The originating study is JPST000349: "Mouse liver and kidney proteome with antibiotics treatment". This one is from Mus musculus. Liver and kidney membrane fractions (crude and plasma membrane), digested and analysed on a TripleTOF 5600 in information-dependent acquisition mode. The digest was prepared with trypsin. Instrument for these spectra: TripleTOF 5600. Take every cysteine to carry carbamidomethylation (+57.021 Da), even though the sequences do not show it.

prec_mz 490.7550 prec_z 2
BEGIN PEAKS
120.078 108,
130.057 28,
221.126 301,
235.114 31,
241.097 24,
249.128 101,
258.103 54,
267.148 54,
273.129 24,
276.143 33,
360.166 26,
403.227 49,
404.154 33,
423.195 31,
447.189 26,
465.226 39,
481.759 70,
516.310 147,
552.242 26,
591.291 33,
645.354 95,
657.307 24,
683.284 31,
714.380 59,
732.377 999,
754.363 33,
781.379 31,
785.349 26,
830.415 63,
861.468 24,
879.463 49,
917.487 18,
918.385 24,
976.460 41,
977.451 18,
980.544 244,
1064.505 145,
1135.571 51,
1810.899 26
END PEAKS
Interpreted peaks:
m/z 403.23: y3
m/z 516.31: y4
m/z 645.35: y5
m/z 732.38: y6
m/z 879.46: y7
m/z 249.13: b2
m/z 714.38: y6-H2O
m/z 447.19: b4-H2O
m/z 221.13: a2
m/z 481.76: p-H2O^2+
m/z 120.08: F immonium
Best hit: TFSEILDR
Match confidence: confident, 99%
Runners-up: none found
Chemical formula: C43H69N11O15
Precursor error: -2.1 ppm
Backbone bonds with an ion: 5 of 7
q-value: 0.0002
From protein: Organic anion transporter 3 (Slc22a8, O88909)
Position in protein: 2-9
Protein's organism: Mus musculus
Neutral mass: 979.495 Da